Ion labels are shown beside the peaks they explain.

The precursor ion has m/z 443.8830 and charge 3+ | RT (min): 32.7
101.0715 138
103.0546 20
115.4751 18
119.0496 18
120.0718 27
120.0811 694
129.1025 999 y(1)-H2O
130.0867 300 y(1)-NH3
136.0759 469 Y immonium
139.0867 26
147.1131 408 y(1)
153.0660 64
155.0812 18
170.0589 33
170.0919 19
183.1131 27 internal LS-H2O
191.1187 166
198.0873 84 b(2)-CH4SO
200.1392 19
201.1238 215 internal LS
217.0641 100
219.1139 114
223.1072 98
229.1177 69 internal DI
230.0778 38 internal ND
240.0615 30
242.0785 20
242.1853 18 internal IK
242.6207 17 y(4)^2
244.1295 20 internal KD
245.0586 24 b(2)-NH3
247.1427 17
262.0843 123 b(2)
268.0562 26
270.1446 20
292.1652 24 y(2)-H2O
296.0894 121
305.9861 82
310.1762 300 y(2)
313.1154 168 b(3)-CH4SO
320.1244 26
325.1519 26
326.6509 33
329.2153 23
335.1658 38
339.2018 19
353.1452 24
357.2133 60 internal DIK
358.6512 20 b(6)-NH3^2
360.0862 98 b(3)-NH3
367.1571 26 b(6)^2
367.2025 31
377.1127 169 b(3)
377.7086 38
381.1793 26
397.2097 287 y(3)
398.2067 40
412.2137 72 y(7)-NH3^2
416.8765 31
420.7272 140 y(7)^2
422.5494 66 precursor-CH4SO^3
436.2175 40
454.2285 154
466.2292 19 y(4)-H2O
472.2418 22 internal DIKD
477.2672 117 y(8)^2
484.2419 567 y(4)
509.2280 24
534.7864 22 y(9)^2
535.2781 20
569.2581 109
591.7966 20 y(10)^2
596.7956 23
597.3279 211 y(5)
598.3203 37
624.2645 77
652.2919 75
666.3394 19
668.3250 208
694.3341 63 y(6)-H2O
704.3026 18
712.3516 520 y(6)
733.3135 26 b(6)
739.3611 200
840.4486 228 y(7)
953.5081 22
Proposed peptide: M(ox)NDIKDLSSYK
Confidence: 99%
Modifications: oxidation on M1
Theoretical neutral mass: 1328.6282 Da
Precursor mass error: -0.8 ppm
Share of listed intensity explained: 65%
Bond coverage: 10 of 10
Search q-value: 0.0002
Protein match: Alpha-subunit of electron transfer flavoprotein (etfA1, Q188I8)
Position in protein: 1-11
Species: Clostridioides difficile
Observed mass: 1328.627 Da
Order taken from the database: none

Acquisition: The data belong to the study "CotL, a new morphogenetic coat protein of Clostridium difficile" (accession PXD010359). Organism(s): Clostridioides difficile 630. The study characterises CotL, a spore coat protein of Clostridioides difficile needed for assembly of the spore coat and exosporium. Shotgun proteomics of purified spores was used to identify spore proteins. Only one run, from strain 630 spores, is deposited here. Sample details: strain: 630; material: spores; extract: total spore proteins, urea 8 M. Digested with trypsin. Fragmentation: HCD; instrument: Q Exactive HF.